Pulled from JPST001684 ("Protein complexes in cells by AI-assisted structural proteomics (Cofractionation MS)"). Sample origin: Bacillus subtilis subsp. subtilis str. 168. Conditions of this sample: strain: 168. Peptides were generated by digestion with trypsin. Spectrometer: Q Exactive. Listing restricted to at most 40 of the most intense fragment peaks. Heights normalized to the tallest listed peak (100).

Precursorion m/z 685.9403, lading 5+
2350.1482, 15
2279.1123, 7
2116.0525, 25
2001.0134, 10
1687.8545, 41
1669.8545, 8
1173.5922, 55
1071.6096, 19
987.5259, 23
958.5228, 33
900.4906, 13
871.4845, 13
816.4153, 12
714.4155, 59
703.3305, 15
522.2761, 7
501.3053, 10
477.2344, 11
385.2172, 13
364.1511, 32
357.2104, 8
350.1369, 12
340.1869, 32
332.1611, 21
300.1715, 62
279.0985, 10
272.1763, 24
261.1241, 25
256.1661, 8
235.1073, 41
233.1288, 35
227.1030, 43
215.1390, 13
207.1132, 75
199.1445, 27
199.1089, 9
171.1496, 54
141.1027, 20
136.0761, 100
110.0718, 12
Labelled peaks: 385.2172 -> y3 | 522.2761 -> y4 | 1687.8545 -> y14 | 2001.0134 -> y17 | 2116.0525 -> y18 | 2279.1123 -> y19 | 2350.1482 -> y20 | 235.1073 -> b2 | 364.1511 -> b3 | 477.2344 -> b4 | 703.3305 -> b6 | 816.4153 -> b7 | 1669.8545 -> y14-H2O | 207.1132 -> a2 | 199.1089 -> int PE-CO | 215.1390 -> int TI | 227.1030 -> int PE | 233.1288 -> int PY-CO | 261.1241 -> int PY | 279.0985 -> int YD | 332.1611 -> int PYA | 340.1869 -> int ELP | 350.1369 -> int AYD | 357.2104 -> int IDK | 110.0718 -> Imm-H | 136.0761 -> Imm-Y
Proposed sequence: AYELPELPYAYDALEPHIDKETMTIHHTK
Est. probability: 90%
Also possible: n/a
Calculated mass: 3424.6649 Da
Mass error: +0.1 ppm
Backbone bonds with an ion: 12 of 28
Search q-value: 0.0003
Source protein: Superoxide dismutase [Mn] (sodA, P54375)
Species: Bacillus subtilis
Residues whose order the peaks leave open: A1-Y2, P5-E6, P8-Y9, A13-E15, P16-I25, H27-K29